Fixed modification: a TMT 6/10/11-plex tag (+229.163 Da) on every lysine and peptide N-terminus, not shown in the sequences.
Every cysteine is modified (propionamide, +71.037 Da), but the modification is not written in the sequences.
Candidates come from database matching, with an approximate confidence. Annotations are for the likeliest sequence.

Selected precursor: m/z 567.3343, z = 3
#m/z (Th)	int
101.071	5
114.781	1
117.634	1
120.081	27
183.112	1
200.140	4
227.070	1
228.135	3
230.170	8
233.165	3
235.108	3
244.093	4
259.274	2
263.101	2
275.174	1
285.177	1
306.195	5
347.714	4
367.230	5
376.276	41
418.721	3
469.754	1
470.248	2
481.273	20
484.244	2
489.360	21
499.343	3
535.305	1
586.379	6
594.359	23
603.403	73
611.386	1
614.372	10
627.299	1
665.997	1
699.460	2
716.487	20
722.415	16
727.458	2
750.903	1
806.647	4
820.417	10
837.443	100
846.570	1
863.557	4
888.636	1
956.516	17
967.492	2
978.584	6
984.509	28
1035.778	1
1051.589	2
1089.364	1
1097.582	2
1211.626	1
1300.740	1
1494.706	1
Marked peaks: 101.071 is Q immonium; 120.081 is F immonium; 200.140 is NL-CO internal; 228.135 is NL internal; 230.170 is tag ion; 235.108 is DF-CO internal; 244.093 is QD internal; 263.101 is DF internal; 367.230 is b1; 376.276 is y1; 481.273 is b2; 484.244 is b6-NH3(2+); 489.360 is y2; 586.379 is y3-NH3; 594.359 is b3; 603.403 is y3; 699.460 is y4-NH3; 716.487 is y4; 722.415 is b4; 820.417 is b5-NH3; 837.443 is b5; 863.557 is y5; 956.516 is a6; 967.492 is b6-NH3; 978.584 is y6; 984.509 is b6
ID: HNLQDFINIK (99%)
PTMs: only the fixed ones
Monoisotopic mass: 1698.9823 Da
Precursor error: -0.7 ppm
Matched intensity: 87%
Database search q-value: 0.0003
Taxon: Mus musculus
Precursor neutral mass: 1698.981 Da

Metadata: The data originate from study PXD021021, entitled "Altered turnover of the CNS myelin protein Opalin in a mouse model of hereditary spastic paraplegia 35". The sample comes from Mus musculus. Sample conditions: material: brain myelin; mixed conditions: wild type and FA2H knockout at 6, 13 and 17 months. Digestion enzyme: trypsin. Recorded on LTQ Orbitrap Velos. Fragments with a clear isotope pattern were recalculated as singly charged ions.